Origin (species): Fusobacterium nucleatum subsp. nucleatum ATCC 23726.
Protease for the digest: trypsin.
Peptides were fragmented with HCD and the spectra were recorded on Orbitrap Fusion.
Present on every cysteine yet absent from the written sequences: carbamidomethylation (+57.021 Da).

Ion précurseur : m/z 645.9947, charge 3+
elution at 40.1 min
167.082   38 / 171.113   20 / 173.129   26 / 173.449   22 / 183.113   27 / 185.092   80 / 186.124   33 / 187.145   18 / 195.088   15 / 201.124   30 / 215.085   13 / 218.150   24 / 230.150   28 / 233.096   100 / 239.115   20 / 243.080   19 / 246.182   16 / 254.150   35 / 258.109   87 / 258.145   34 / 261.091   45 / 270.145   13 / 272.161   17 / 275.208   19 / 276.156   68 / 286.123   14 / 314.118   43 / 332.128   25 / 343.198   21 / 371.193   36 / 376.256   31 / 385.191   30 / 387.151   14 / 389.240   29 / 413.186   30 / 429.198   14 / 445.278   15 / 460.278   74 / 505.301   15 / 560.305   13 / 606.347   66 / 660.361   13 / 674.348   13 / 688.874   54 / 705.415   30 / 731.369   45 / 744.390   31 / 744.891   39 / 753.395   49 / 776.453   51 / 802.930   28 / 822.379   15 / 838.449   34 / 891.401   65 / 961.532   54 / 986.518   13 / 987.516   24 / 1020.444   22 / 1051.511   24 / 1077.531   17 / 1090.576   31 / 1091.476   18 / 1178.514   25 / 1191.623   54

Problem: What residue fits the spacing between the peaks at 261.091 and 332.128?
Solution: The peaks are 71.037 apart, matching alanine (A) with residue mass 71.037.

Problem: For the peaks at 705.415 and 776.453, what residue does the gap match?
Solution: Taking the difference yields 71.038, in agreement with alanine (A), residue mass 71.037.

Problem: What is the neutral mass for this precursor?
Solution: 1934.962 Da, where the mass equals 3 times (m/z − 1.00728).

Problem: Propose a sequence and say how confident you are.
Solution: {"EMAVEGKTEGQAVTETKK": 0.99}

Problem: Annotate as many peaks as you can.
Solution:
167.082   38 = ? / 171.113   20 = int. AV / 173.129   26 = ? / 173.449   22 = ? / 183.113   27 = ? / 185.092   80 = ? / 186.124   33 = int. GK / 187.145   18 = ? / 195.088   15 = ? / 201.124   30 = ? / 215.085   13 = ? / 218.150   24 = ? / 230.150   28 = int. KT / 233.096   100 = a2 / 239.115   20 = ? / 243.080   19 = b2-H2O / 246.182   16 = ? / 254.150   35 = ? / 258.109   87 = ? / 258.145   34 = ? / 261.091   45 = b2 / 270.145   13 = ? / 272.161   17 = ? / 275.208   19 = y2 / 276.156   68 = ? / 286.123   14 = ? / 314.118   43 = b3-H2O / 332.128   25 = b3 / 343.198   21 = ? / 371.193   36 = ? / 376.256   31 = y3 / 385.191   30 = ? / 387.151   14 = ? / 389.240   29 = ? / 413.186   30 = b4-H2O / 429.198   14 = ? / 445.278   15 = ? / 460.278   74 = ? / 505.301   15 = y4 / 560.305   13 = ? / 606.347   66 = y5 / 660.361   13 = y12(2+) / 674.348   13 = ? / 688.874   54 = y13(2+) / 705.415   30 = y6 / 731.369   45 = ? / 744.390   31 = y14-H2O(2+) / 744.891   39 = y14-H2O(2+) isotope / 753.395   49 = y14(2+) / 776.453   51 = y7 / 802.930   28 = y15(2+) / 822.379   15 = b16-H2O(2+) / 838.449   34 = y16(2+) / 891.401   65 = ? / 961.532   54 = y9 / 986.518   13 = ? / 987.516   24 = ? / 1020.444   22 = ? / 1051.511   24 = ? / 1077.531   17 = ? / 1090.576   31 = y10 / 1091.476   18 = ? / 1178.514   25 = ? / 1191.623   54 = y11
Looks chimeric with: LSAECGNDNIAK, 2+, precursor 646.30. Ions: b2 at 201.124 | y2 at 218.150 | b3 at 272.161 | y4 at 445.278 | y5 at 560.305 | y6 at 674.348 | y7 at 731.369 | y8 at 891.401 | y9 at 1020.444 | y10 at 1091.476 | y11 at 1178.514